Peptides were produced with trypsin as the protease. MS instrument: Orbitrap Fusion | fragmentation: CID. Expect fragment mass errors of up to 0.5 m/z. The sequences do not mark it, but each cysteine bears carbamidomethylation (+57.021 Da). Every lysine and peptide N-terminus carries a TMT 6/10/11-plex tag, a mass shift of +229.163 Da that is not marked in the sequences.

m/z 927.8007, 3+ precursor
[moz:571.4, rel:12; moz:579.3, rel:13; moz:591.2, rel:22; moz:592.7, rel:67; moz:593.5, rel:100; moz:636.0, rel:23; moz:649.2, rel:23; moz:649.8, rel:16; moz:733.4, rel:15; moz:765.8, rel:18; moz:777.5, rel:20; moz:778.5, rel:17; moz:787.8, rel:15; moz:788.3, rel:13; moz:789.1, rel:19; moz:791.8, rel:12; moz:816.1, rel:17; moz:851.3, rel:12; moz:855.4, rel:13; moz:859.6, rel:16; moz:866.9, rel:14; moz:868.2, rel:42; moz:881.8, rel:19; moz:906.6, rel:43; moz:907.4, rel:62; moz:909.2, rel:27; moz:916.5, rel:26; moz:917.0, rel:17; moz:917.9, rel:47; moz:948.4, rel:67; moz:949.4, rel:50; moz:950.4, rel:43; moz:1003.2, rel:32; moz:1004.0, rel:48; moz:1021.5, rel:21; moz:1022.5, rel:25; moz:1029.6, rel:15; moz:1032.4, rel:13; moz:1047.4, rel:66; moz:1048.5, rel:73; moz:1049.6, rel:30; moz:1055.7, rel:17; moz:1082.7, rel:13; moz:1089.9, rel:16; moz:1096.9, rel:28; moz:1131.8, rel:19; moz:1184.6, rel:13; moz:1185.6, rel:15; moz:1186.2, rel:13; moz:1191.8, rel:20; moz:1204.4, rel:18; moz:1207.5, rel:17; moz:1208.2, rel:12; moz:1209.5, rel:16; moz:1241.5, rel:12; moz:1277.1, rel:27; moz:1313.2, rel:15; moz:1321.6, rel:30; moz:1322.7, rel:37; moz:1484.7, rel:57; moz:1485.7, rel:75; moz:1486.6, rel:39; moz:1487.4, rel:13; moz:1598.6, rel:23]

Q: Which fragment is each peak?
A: 591.2 -> y3 | 777.5 -> y4 | 906.6 -> y5 | 1021.5 -> y6 | 1207.5 -> y7 | 1321.6 -> y8 | 1484.7 -> y9 | 868.2 -> y11++ | 579.3 -> y11+++ | 917.9 -> y12++ | 948.4 -> b7 | 1047.4 -> b8 | 1184.6 -> b9 | 592.7 -> b9++ | 649.2 -> b10++ | 787.8 -> b12++ | 1003.2 -> b15++ | 1029.6 -> b8-H2O | 949.4 -> b7 isotope

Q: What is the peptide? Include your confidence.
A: TAICGTDVHIYNWDEWSQK
How sure: very high

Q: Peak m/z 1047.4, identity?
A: mz=1047.4; ion=b8; description=the first 8 residues (TAICGTDV), charge 1+

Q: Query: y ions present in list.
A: y3, y4, y5, y6, y7, y8, y9, y11 and y12.